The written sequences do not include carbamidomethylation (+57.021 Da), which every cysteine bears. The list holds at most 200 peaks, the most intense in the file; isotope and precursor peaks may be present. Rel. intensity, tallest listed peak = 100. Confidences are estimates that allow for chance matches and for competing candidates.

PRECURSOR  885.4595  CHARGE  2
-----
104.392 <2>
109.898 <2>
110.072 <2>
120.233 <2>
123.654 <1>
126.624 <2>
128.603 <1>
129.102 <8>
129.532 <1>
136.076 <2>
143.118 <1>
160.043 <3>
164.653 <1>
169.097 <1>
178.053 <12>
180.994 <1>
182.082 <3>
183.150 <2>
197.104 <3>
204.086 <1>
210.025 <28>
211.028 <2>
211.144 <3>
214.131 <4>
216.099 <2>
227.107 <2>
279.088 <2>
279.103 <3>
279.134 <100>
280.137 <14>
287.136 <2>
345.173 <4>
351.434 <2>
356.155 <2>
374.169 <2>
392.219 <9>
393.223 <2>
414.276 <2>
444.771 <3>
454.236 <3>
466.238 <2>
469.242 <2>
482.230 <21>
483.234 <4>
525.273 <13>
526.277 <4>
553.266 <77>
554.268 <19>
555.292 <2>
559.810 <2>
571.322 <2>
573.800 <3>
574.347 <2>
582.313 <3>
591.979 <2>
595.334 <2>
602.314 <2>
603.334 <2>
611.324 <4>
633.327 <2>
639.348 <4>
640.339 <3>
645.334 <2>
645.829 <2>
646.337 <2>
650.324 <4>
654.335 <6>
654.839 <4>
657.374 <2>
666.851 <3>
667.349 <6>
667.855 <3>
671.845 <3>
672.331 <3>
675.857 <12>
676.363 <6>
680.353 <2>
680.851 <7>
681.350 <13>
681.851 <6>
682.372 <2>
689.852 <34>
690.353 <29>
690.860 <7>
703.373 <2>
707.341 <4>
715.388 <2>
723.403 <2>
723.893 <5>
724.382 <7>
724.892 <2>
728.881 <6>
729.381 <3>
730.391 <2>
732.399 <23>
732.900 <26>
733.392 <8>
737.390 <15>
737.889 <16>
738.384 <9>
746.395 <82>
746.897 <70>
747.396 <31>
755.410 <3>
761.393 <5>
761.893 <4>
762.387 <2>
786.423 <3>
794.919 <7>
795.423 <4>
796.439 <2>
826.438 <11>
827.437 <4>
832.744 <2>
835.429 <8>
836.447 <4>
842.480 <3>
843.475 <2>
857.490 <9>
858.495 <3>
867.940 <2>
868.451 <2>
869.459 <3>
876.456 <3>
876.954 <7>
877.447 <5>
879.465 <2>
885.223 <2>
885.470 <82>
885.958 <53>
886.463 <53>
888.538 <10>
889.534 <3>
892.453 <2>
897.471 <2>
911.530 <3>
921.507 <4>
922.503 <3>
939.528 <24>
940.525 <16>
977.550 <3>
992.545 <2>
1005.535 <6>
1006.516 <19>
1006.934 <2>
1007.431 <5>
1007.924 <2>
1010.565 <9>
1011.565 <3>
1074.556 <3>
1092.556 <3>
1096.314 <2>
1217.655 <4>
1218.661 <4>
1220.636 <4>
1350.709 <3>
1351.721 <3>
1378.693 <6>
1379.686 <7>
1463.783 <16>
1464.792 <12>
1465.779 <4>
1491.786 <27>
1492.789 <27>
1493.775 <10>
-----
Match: GRMHAPGKGLSQSALPY
Chance of being right: 0.99
Formula: C77H124N24O22S
Theoretical neutral mass: 1768.9043 Da
Precursor mass error: +0.1 ppm
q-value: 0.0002
Precursor neutral mass: 1768.904 Da
Marked peaks:
110.072: immonium H
136.076: immonium Y
169.097: int. AP
182.082: y1
183.150: int. LP-CO
197.104: b2-NH3
211.144: int. LP
214.131: b2
216.099: int. SQ
279.134: y2
280.137: y2 isotope
287.136: int. QSA
345.173: b3
374.169: int. SQSA
392.219: y3
393.223: y3 isotope
454.236: a4
482.230: b4
483.234: b4 isotope
525.273: a5
526.277: a5 isotope
553.266: b5
554.268: b5 isotope
602.314: b12-NH3^2
645.334: b13-H2O^2
650.324: b6
654.335: b13^2
654.839: b13^2 isotope
680.851: b14-H2O^2
681.350: b14-NH3^2
681.851: b14-NH3^2 isotope
689.852: b14^2
690.353: b14^2 isotope
690.860: b14^2 2nd isotope
707.341: b7
737.390: b15-H2O^2
737.889: b15-NH3^2
738.384: b15-NH3^2 isotope
746.395: b15^2
746.897: b15^2 isotope
747.396: b15^2 2nd isotope
786.423: b16-NH3^2
794.919: b16^2
795.423: b16^2 isotope
835.429: b8
876.456: p-H2O^2
876.954: p-NH3^2
892.453: b9
977.550: a10
1005.535: b10
1074.556: b11-H2O
1092.556: b11
1217.655: y12
1218.661: y12 isotope
1220.636: b12
1350.709: a14
1351.721: a14 isotope
1378.693: b14
1379.686: b14 isotope
1463.783: a15
1464.792: a15 isotope
1491.786: b15
1492.789: b15 isotope

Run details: Taxonomy: Homo sapiens. Sample conditions: material: prefrontal cortex, sarkosyl-insoluble filament extract; clinical group: FTLD-TDP type C; extract: sarkosyl-insoluble, chymotrypsin digest; fraction: 3. Peptides were generated by digestion with chymotrypsin. Precursors were fragmented using HCD; instrument: Q Exactive Plus.